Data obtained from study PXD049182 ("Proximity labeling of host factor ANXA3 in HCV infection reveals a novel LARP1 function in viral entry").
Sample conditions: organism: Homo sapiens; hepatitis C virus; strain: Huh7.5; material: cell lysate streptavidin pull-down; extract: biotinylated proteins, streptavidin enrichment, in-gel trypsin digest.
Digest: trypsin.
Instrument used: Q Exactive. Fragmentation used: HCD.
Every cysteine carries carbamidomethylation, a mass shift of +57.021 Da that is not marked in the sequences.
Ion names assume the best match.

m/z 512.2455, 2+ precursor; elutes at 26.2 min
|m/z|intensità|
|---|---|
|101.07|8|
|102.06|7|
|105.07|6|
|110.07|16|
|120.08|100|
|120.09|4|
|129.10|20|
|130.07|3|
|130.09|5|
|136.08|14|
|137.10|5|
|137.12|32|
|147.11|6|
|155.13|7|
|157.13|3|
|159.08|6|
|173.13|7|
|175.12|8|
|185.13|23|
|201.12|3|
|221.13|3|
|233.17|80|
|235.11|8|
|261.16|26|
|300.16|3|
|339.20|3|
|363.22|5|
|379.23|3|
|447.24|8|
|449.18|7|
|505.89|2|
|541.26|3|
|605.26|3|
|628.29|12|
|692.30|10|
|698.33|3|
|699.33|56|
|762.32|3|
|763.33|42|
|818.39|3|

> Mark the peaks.
y1	185.13
y2	300.16
y5	605.26
y6	692.30
y7	763.33
b2	261.16
y5-CH4SO	541.26
y6-CH4SO	628.29
y7-CH4SO	699.33
a2	233.17
int(AS)	159.08
F immonium	120.08

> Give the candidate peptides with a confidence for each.
1. FIASTGM[Oxidation]DR[Label:13C(6)15N(4)]	very strong